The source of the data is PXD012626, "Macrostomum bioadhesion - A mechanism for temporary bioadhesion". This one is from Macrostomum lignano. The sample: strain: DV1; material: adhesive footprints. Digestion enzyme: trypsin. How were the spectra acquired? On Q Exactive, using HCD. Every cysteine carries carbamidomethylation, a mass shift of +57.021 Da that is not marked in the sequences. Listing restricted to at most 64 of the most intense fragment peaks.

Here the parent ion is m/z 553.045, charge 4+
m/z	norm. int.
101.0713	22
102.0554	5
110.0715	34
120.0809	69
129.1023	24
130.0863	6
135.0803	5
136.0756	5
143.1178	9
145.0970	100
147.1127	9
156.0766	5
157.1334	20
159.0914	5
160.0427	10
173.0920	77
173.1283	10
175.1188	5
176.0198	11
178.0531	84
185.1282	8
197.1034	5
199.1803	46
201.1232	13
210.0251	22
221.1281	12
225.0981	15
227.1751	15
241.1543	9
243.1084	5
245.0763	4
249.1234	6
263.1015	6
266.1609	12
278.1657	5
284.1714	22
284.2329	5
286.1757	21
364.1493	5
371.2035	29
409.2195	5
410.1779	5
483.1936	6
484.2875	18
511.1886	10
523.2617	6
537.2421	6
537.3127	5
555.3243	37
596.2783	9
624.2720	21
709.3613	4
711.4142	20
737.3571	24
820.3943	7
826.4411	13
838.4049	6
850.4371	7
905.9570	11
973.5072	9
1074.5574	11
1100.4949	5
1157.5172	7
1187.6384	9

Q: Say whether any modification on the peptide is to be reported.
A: No, nothing to report.

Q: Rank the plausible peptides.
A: TAILSGDNHLITFDGVALSHK 0.99

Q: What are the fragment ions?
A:
mz,ion
110.0715,imm H
120.0809,imm F
129.1023,y1-H2O+
130.0863,y1-NH3+
145.0970,a2+
147.1127,y1+
157.1334,internal-AI-CO
173.0920,b2+
173.1283,internal-LS-CO
185.1282,internal-AI
197.1034,internal-SH-CO
199.1803,internal-IL-CO
201.1232,internal-LS
221.1281,internal-TF-CO
225.0981,internal-SH
227.1751,internal-IL
249.1234,internal-TF
263.1015,internal-FD
266.1609,y2-H2O+
278.1657,y5++
284.1714,y2+
286.1757,b3+
364.1493,internal-TFD
371.2035,y3+
409.2195,internal-ALSH
484.2875,y4+
537.3127,y5-H2O+
555.3243,y5+
711.4142,y7+
826.4411,y8+
905.9570,y17++
973.5072,y9+
1074.5574,y10+
1187.6384,y11+